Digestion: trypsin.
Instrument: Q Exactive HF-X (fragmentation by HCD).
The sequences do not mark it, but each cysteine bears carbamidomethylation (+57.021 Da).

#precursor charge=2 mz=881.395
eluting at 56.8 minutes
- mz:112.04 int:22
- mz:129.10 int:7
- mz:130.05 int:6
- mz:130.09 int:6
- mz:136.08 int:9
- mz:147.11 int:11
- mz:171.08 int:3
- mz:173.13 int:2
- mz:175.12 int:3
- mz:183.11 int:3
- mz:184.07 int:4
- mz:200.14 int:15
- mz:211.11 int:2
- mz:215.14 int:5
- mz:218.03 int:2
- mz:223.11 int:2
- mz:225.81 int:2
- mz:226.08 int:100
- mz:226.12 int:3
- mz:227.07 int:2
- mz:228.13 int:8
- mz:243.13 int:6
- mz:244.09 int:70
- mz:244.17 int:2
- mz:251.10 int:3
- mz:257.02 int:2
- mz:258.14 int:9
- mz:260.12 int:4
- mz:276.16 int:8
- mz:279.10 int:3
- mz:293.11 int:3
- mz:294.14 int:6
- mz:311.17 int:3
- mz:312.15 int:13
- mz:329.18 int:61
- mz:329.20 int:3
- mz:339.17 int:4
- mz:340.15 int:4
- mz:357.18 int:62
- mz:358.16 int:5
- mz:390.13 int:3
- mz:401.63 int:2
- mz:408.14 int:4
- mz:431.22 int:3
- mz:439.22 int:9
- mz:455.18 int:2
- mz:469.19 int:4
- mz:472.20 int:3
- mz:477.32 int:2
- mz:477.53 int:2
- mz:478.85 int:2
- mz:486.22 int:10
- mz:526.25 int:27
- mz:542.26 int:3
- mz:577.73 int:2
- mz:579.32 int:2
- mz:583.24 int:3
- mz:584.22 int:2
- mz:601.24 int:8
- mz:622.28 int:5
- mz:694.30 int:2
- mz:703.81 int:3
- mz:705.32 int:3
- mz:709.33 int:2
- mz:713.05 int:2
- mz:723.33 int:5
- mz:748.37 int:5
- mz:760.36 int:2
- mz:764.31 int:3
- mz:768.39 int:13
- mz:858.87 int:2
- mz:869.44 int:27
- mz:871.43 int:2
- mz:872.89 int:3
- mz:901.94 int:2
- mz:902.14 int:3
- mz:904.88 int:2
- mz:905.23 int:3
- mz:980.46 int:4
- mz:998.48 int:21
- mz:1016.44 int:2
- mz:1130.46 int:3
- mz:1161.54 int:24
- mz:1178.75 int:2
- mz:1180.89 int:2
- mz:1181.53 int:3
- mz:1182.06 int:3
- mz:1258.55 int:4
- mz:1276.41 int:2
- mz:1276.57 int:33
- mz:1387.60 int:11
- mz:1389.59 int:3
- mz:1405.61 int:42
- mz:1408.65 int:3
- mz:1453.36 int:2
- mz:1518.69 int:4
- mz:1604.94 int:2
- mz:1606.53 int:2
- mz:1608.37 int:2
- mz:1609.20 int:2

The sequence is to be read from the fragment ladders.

The 2+ precursor ion, m/z 881.395, has neutral mass 1760.775 Da.

From the C-terminus, the y series, with water plus one proton (19.018) as its origin:
y1 147.11: +128.09 = K
y2 276.16: +129.05 = E
y3 439.22: +163.06 = Y
y4 526.25: +87.03 = S
y? 768.39: +242.14 = possibly E + L/I, or K + N (order not shown)
y? 869.44: +101.05 = T
y? 998.48: +129.04 = E
y? 1161.54: +163.06 = Y
y? 1276.57: +115.03 = D
y? 1405.61: +129.04 = E
y? 1518.69: +113.08 = L/I
Last y ion to MH+: 243.09 = possibly D + Q, or E + N, or G + W (order not shown)

Here is the b series, read from the N-terminus and starting from a proton (1.007):
b1 130.05: +129.04 = a gap consistent with E
b2 244.09: +114.04 = N
b3 357.18: +113.09 = L/I
b4 486.22: +129.04 = E
b5 601.24: +115.02 = D
b6 764.31: +163.07 = Y

That gives <gap 129.04>NLEDYET<gap 242.14>SYEK; these steps do not settle the rest. L is written for L/I.

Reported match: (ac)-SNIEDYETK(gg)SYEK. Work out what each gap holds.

129.04 Da is (ac)-S, whose residues add up to 129.043.
242.14 Da is K(gg), whose residues add up to 242.138.
Its calculated mass is 1760.774 Da, and the precursor gives 1760.775.

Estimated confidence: almost certain, 99%
What each peak is:
- 147.11: y1 +K
- 276.16: y2 +E
- 439.22: y3 +Y
- 526.25: y4 +S
- 768.39: y5 +K(gg)
- 869.44: y6 +T
- 998.48: y7 +E
- 1161.54: y8 +Y
- 1276.57: y9 +D
- 1405.61: y10 +E
- 1518.69: y11 +I
- 130.05: b1 +(ac)-S
- 244.09: b2 +N
- 357.18: b3 +I
- 486.22: b4 +E
- 601.24: b5 +D
- 764.31: b6 +Y
- 129.10: y1-18
- 130.09: y1-17
- 258.14: y2-18
- 980.46: y7-18
- 1258.55: y9-18
- 1387.60: y10-18
- 694.30: y10-18^2+
- 226.08: b2-18
- 227.07: b2-17
- 339.17: b3-18
- 340.15: b3-17
- 469.19: b4-17
- 583.24: b5-18
- 584.22: b5-17
- 329.18: a3
- 200.14: internal-NI-28
- 215.14: internal-IE-28
- 223.11: internal-SY-28
- 228.13: internal-NI
- 243.13: internal-IE
- 251.10: internal-SY
- 279.10: internal-DY
- 293.11: internal-YE
- 358.16: internal-IED
- 390.13: internal-EDY-18
- 408.14: internal-EDY
- 431.22: internal-TK(gg)S
- 472.20: internal-NIED
- 622.28: internal-K(gg)SYE
- 136.08: imm. Y